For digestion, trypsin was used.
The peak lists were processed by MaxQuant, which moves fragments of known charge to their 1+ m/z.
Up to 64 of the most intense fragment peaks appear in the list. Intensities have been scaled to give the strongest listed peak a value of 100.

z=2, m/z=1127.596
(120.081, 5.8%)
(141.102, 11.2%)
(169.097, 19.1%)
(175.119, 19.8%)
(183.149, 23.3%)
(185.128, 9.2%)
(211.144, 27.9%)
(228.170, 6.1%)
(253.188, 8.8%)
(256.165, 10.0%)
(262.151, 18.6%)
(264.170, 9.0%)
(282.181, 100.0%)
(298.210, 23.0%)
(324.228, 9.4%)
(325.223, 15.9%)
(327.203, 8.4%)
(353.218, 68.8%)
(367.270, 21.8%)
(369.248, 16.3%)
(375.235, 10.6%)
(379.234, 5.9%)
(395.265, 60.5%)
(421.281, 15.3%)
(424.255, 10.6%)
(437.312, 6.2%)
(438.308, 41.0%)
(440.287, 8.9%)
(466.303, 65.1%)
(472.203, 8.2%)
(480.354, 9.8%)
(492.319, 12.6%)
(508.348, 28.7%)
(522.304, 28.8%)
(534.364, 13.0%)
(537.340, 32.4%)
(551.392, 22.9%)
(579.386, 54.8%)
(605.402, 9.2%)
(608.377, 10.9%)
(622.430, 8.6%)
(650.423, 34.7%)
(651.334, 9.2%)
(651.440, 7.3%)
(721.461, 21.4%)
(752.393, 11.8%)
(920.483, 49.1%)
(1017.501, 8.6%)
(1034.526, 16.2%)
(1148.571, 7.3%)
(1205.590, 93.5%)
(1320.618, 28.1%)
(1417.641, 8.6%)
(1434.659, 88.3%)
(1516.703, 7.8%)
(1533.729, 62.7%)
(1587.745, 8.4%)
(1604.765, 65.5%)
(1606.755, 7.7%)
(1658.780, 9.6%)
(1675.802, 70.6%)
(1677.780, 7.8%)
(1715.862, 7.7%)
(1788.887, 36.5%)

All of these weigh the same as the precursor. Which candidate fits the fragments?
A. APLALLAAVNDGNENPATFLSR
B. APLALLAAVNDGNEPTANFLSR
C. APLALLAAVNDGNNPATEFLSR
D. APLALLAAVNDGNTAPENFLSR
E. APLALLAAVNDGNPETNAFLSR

Selected: C, APLALLAAVNDGNNPATEFLSR. Matched fragment ions of the b and y series: 20 for A, 20 for B, 22 for C, 20 for D and 20 for E.

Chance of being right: 0.99
Fragment matches: [(175.119, "y1"), (262.151, "y2"), (375.235, "y3"), (522.304, "y4"), (752.393, "y6"), (920.483, "y8"), (1034.526, "y9"), (1148.571, "y10"), (1205.590, "y11"), (1320.618, "y12"), (1434.659, "y13"), (1533.729, "y14"), (1604.765, "y15"), (1675.802, "y16"), (1788.887, "y17"), (169.097, "b2"), (282.181, "b3"), (353.218, "b4"), (466.303, "b5"), (579.386, "b6"), (650.423, "b7"), (721.461, "b8"), (1017.501, "y9-NH3"), (1417.641, "y13-NH3"), (1516.703, "y14-NH3"), (1587.745, "y15-NH3"), (1658.780, "y16-NH3"), (264.170, "b3-H2O"), (1715.862, "b18-NH3"), (141.102, "a2"), (325.223, "a4"), (438.308, "a5"), (551.392, "a6"), (622.430, "a7"), (183.149, "int(PL-CO)"), (185.128, "int(LA)"), (211.144, "int(PL)"), (256.165, "int(LAA)"), (369.248, "int(ALLA)"), (395.265, "int(PLAL)"), (508.348, "int(PLALL)"), (120.081, "immonium F")]